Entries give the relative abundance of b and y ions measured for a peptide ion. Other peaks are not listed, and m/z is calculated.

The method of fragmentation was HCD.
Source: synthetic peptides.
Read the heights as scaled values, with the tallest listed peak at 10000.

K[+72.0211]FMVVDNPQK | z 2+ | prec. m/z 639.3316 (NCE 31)
147.113, 3843 y1
275.171, 1544 y2
301.151, 1118 y5²⁺
348.192, 9575 b2
372.224, 6138 y3
479.232, 5972 b3
486.267, 4038 y4
578.301, 1152 b4
601.294, 2480 y5
677.369, 315 b5
700.362, 5161 y6
792.396, 289 b6
799.431, 4851 y7
930.471, 10000 y8
1077.540, 2744 y9

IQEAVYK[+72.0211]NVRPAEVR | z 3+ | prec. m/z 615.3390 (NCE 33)
175.119, 1371 y1
242.150, 1925 b2
274.187, 2629 y2
364.214, 78 y6²⁺
371.193, 478 b3
403.230, 37 y3
413.748, 131 y7²⁺
442.230, 161 b4
470.770, 266 y8²⁺
570.828, 749 y9²⁺
571.320, 1000 y5
652.359, 2842 y10²⁺
701.894, 1692 y11²⁺
737.412, 4033 y12²⁺
801.934, 10000 y13²⁺
865.963, 1625 y14²⁺
1117.589, 49 b9
1303.712, 54 y10

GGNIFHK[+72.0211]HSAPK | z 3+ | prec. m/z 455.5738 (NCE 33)
115.050, 2898 b2
147.113, 2128 y1
229.093, 3398 b3
244.166, 10000 y2
315.203, 1188 y3
402.235, 2242 y4
438.738, 5654 y7²⁺
512.272, 5083 y8²⁺
539.294, 2157 y5
568.814, 1037 y9²⁺
625.836, 1390 y10²⁺
739.410, 3726 y6
876.469, 1403 y7
1023.537, 837 y8

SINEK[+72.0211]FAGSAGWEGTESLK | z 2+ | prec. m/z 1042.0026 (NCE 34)
147.113, 3118 y1
201.123, 2920 b2
315.166, 3215 b3
347.229, 3838 y3
444.209, 10000 b4
577.319, 1730 y5
634.341, 6362 y6
644.325, 1434 b5
763.383, 3560 y7
949.463, 1764 y8
1006.484, 6572 y9
1077.521, 3325 y10
1164.553, 3684 y11
1221.575, 8198 y12
1292.612, 7314 y13
1439.680, 4985 y14